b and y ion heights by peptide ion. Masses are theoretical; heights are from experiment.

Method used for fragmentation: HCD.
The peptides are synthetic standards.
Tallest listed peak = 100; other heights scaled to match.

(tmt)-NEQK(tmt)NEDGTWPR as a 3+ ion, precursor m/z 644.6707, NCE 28
601.333 / 11 b6 2+
616.320 / 44 y5
658.846 / 100 b7 2+
830.920 / 11 b10 2+

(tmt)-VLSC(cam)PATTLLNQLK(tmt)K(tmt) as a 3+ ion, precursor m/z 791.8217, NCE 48
329.239 / 100 b1
376.276 / 31 y1
442.323 / 58 b2
529.355 / 47 b3
689.385 / 60 b4
733.534 / 6 y2
786.438 / 2 b5
846.618 / 3 y3
857.475 / 11 b6
958.523 / 4 b7
1059.571 / 2 b8

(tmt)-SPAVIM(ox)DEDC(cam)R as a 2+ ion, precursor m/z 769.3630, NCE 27
175.119 / 4 y1
317.202 / 45 b1
335.150 / 100 y2
450.177 / 5 y3
485.292 / 4 b3
579.219 / 22 y4
584.361 / 11 b4
611.266 / 8 y10 2+
694.246 / 1 y5
697.445 / 9 b5
841.281 / 2 y6
844.480 / 2 b6
954.366 / 3 y7
959.507 / 10 b7
1088.550 / 3 b8
1203.576 / 18 b9
1221.524 / 12 y10

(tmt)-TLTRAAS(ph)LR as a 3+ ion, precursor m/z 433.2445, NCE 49
175.119 / 100 y1
288.203 / 19 y2
331.218 / 46 b1
351.229 / 18 b4 2+
386.748 / 5 b5 2+
422.266 / 4 b6 2+
444.302 / 26 b2
545.350 / 7 b3

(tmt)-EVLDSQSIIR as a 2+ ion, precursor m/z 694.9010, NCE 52
175.119 / 77 y1
288.203 / 11 y2
359.213 / 100 b1
401.287 / 4 y3
458.281 / 53 b2
488.319 / 3 y4
571.365 / 19 b3
703.410 / 10 y6
773.424 / 7 b5
901.483 / 3 b6

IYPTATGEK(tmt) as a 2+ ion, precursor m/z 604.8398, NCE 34
277.155 / 8 b2
332.197 / 2 y4 2+
367.716 / 2 y5 2+
376.276 / 14 y1
418.240 / 2 y6 2+
466.766 / 100 y7 2+
505.318 / 9 y2
548.298 / 11 y8 2+
562.340 / 30 y3
663.387 / 30 y4
734.425 / 30 y5
835.472 / 12 y6
932.525 / 22 y7

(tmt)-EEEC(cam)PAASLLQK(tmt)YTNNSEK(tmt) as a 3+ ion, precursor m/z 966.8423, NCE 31
359.213 / 39 b1
376.276 / 100 y1
488.255 / 25 b2
592.350 / 18 y3
617.298 / 21 b3
706.393 / 16 y4
721.406 / 30 y8 2+
777.329 / 54 b4
785.435 / 41 y9 2+
841.978 / 23 y10 2+
907.990 / 62 b12 2+
921.484 / 50 y6
942.036 / 20 y12 2+
977.554 / 25 y13 2+
989.521 / 50 b13 2+
1061.599 / 70 y15 2+
1084.547 / 59 y7
1097.067 / 27 b15 2+
1141.614 / 27 y16 2+
1206.136 / 27 y17 2+
1262.125 / 27 b18 2+
1270.657 / 43 y18 2+
1329.656 / 23 b10

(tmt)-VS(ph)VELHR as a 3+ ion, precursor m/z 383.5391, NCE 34
156.593 / 32 y2 2+
175.119 / 76 y1
213.135 / 26 y3 2+
277.656 / 2 y4 2+
312.178 / 100 y2
329.239 / 37 b1
425.262 / 71 y3
496.237 / 4 b2
554.305 / 23 y4
724.348 / 2 b4

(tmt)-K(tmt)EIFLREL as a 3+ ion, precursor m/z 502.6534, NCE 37
132.102 / 18 y1
294.218 / 16 b1 2+
358.739 / 72 b2 2+
415.281 / 66 b3 2+
417.246 / 4 y3
488.815 / 100 b4 2+
530.330 / 10 y4
545.357 / 56 b5 2+
677.398 / 35 y5
790.482 / 17 y6
919.525 / 11 y7

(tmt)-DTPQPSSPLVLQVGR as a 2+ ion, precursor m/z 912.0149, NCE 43
175.119 / 20 y1
232.140 / 9 y2
331.209 / 8 y3
345.197 / 100 b1
446.245 / 38 b2
459.267 / 7 y4
543.298 / 3 b3
572.352 / 12 y5
671.356 / 40 b4
784.504 / 2 y7
855.441 / 4 b6
881.557 / 12 y8
942.473 / 7 b7
968.589 / 4 y9
1055.621 / 4 y10
1152.674 / 16 y11
1377.785 / 7 y13
1478.833 / 3 y14

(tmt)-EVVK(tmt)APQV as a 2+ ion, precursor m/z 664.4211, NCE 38
246.145 / 6 y2
343.198 / 37 y3
359.213 / 61 b1
414.235 / 7 y4
457.807 / 64 b4 2+
458.281 / 45 b2
485.318 / 3 y7 2+
493.326 / 100 b5 2+
541.852 / 10 b6 2+
557.350 / 36 b3
605.882 / 72 b7 2+
771.493 / 26 y5
870.561 / 17 y6
914.608 / 16 b4
969.629 / 14 y7
985.645 / 14 b5